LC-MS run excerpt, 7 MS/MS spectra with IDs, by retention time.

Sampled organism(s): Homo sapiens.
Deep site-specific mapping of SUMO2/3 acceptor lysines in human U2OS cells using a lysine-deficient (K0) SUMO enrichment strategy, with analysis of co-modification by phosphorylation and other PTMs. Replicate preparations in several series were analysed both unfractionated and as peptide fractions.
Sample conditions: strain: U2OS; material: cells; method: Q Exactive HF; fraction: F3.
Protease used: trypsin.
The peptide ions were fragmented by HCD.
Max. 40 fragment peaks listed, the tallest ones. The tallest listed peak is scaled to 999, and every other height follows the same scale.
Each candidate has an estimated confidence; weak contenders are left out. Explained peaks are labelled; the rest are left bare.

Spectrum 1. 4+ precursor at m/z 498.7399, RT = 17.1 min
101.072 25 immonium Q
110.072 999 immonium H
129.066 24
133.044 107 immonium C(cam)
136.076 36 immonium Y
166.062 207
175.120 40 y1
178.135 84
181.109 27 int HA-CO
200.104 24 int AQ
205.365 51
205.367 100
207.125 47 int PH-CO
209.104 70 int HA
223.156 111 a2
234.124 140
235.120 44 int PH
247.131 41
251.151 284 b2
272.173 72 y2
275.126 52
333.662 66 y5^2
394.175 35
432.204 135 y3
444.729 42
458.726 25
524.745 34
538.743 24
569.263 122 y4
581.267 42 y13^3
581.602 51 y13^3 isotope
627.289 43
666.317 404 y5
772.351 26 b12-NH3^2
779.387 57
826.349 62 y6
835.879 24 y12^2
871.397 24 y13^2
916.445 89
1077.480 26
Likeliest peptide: LHAQYRPYHC[Carbamidomethyl]PHC[Carbamidomethyl]PR
Chance of being right: 0.99
Bond coverage: 8 of 14
Protein match: Zinc finger protein 646 (ZNF646, O15015)

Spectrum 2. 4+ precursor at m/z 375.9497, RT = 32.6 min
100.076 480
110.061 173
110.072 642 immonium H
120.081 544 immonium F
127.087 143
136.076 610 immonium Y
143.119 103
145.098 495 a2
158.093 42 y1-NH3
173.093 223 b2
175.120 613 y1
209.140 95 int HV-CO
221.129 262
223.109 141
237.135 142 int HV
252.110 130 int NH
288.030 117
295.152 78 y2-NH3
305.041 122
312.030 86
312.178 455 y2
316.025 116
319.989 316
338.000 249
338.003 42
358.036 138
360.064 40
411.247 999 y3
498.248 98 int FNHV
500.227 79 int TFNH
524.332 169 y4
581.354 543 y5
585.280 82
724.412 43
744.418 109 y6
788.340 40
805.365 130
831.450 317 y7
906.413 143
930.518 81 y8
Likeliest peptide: ATFNHVSYGIVHR
Chance of being right: 0.99
Bond coverage: 9 of 12
Protein match: Zinc finger protein 287 (ZNF287, Q9HBT7)

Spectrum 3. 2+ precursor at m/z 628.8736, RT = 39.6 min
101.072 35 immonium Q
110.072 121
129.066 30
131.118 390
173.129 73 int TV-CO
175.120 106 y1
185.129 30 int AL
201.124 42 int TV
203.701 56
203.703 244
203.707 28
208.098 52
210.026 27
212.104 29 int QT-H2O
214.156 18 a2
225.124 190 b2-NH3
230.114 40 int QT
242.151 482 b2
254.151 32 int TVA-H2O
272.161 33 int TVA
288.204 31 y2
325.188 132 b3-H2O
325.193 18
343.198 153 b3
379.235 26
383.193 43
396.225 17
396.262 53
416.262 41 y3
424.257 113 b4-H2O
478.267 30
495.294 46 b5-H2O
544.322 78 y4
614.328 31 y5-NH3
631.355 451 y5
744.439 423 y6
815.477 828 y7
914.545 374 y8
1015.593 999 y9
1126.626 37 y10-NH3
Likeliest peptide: LQTVALSQQIR
Chance of being right: 0.99
Bond coverage: 9 of 10
Protein match: Nuclear receptor-interacting protein 1 (NRIP1, P48552)

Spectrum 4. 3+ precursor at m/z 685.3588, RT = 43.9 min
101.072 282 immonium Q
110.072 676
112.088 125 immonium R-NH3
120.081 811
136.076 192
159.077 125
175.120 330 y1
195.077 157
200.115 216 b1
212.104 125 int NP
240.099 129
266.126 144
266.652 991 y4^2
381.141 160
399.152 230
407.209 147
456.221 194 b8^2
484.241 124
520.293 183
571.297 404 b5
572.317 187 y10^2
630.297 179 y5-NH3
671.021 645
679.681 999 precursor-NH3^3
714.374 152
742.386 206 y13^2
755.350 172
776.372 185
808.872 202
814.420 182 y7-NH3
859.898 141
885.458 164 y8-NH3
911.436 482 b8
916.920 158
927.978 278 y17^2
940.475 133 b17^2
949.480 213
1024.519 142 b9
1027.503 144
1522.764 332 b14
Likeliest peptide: [Carbamyl]-RGLSNPNELQAAIDSNRR
Chance of being right: 0.90
Bond coverage: 6 of 17
Protein match: AT-rich interactive domain-containing protein 3A (ARID3A, Q99856)

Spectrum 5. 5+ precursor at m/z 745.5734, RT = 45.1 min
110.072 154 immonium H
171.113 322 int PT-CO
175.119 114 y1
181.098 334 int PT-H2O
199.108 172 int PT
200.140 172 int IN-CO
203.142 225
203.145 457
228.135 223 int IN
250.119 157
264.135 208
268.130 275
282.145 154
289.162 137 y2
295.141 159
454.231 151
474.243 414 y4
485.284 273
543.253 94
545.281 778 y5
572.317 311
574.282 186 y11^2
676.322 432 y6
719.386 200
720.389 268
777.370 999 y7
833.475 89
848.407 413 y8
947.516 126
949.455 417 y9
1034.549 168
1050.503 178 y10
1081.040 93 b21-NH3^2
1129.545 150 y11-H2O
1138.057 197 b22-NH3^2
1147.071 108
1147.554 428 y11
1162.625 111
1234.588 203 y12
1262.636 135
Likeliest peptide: QHSNPGHAGPFPVVSVHNTTINPTSPTTATMANANR
Chance of being right: 0.90
Bond coverage: 11 of 35
Protein match: E3 ubiquitin-protein ligase TRIM33 (TRIM33, Q9UPN9)

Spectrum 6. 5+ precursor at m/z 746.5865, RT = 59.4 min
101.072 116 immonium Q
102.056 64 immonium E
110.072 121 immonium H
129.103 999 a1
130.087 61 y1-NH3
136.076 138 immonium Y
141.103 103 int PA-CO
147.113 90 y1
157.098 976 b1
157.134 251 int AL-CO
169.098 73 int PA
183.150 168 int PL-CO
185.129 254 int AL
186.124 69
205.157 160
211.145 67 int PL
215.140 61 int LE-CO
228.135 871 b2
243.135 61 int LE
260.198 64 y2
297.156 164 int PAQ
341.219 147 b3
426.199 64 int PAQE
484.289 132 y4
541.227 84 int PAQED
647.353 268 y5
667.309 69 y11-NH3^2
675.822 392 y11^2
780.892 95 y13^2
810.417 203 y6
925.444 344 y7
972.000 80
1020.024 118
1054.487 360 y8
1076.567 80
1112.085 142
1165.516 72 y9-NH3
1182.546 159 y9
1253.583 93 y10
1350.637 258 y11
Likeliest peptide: [Carbamyl]-LALEQQQWLHAHHPLHSVPLPAQEDYYSHLK
Chance of being right: 0.90
Bond coverage: 14 of 30
Protein match: Atrophin-1 (ATN1, P54259)

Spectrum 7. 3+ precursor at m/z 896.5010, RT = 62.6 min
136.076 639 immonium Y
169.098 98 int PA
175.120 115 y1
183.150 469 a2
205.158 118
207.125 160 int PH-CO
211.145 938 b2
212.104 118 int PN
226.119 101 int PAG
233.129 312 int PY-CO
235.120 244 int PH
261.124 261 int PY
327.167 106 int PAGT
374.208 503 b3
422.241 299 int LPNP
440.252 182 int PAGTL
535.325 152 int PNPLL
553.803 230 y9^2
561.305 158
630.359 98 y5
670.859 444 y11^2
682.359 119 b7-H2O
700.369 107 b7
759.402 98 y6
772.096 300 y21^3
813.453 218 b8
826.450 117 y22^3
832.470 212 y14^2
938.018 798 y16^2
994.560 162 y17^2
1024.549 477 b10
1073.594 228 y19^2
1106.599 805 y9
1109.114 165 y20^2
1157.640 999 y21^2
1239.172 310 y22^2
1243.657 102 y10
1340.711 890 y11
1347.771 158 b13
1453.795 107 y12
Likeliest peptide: IPYPAGTLPNPLLPHPLHENEVLR
Chance of being right: 0.98
Bond coverage: 14 of 23
Protein match: Atrophin-1 (ATN1, P54259)